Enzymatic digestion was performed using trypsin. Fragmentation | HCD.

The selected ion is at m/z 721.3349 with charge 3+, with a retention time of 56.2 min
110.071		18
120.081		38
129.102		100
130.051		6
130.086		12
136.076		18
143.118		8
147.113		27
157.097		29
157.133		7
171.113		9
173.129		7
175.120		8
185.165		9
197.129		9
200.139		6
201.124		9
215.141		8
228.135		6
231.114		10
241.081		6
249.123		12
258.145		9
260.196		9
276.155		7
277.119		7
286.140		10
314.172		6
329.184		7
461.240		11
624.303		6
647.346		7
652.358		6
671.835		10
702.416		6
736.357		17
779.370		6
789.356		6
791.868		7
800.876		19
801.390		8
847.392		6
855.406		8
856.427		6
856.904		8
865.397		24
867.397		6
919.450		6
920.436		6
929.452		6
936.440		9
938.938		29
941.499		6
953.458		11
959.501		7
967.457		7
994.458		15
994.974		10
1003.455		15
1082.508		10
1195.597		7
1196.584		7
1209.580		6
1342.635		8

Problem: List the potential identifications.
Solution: GVEFEEEFLETREQYEK - 99%

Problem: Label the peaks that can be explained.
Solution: [(147.11, "y_1 +K"), (276.16, "y_2 +E"), (1082.51, "y_8"), (1195.60, "y_9 +L"), (671.84, "y_10++ +F"), (736.36, "y_11++ +E"), (800.88, "y_12++ +E"), (865.40, "y_13++ +E"), (938.94, "y_14++ +F"), (1003.46, "y_15++ +E"), (157.10, "b_2 +GV"), (286.14, "b_3 +E"), (130.09, "y_1-NH3"), (936.44, "y_7-NH3"), (791.87, "y_12-H2O++"), (994.46, "y_15-H2O++"), (789.36, "b_13-H2O++"), (129.10, "a_2"), (258.15, "a_3"), (249.12, "internal-EF-CO"), (277.12, "internal-EF"), (120.08, "Imm-F"), (136.08, "Imm-Y")]

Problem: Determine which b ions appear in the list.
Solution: b2 and b3.

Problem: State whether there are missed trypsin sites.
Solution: 1; cleavage was missed after R12.

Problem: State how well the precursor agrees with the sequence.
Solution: m/z (calc) = 721.3357; error = -1.1 ppm.